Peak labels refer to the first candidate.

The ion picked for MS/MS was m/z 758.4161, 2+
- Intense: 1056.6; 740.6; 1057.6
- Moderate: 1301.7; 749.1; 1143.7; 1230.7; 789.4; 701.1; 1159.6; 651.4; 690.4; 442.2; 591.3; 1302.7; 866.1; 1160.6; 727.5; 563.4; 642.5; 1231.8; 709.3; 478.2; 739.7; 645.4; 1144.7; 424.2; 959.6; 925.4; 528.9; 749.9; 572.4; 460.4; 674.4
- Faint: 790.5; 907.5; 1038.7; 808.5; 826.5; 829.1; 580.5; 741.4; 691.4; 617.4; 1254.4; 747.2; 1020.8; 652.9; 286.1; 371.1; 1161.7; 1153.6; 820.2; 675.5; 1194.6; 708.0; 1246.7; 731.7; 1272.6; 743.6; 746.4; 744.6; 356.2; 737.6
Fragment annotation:
ion	m/z
y4	478.2
y5	591.3
y6	690.4
y7	789.4
y9	959.6
y10	1056.6
y10 2+	528.9
y11	1143.7
y11 2+	572.4
y12	1230.7
y13	1301.7
y13 2+	651.4
y14 2+	708.0
b3	286.1
b5	460.4
b8	727.5
b9	826.5
b12	1153.6
b5-H2O	442.2
b8-H2O	709.3
b9-H2O	808.5
b10-H2O	907.5
y6 iso1	691.4
y7 iso1	790.5
y10 iso1	1057.6
y11 iso1	1144.7
y12 iso1	1231.8
y13 iso1	1302.7
Best hit: TLASSPGIVVLDDTK
Certainty: very high, 99%
Theoretical neutral mass: 1514.8192 Da; Error: -1.0 ppm; Share of listed intensity explained: 60%; Backbone bonds with an ion: 11 of 14; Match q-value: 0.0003; Observed mass: 1514.818 Da; Stretches of unproven order: G7-I8, D13-K15

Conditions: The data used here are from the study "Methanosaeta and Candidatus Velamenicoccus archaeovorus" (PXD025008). Sample conditions: run type: fraction series; organism: Methanosaeta and Candidatus Velamenicoccus archaeovorus (enrichment culture); material: cells; medium: methanogenic medium with limonene as carbon source; fraction: gel slice 10. The digestion used trypsin. Acquisition details: instrument LTQ Orbitrap Velos, fragmentation CID. Fragment m/z values are accurate only to about 0.5.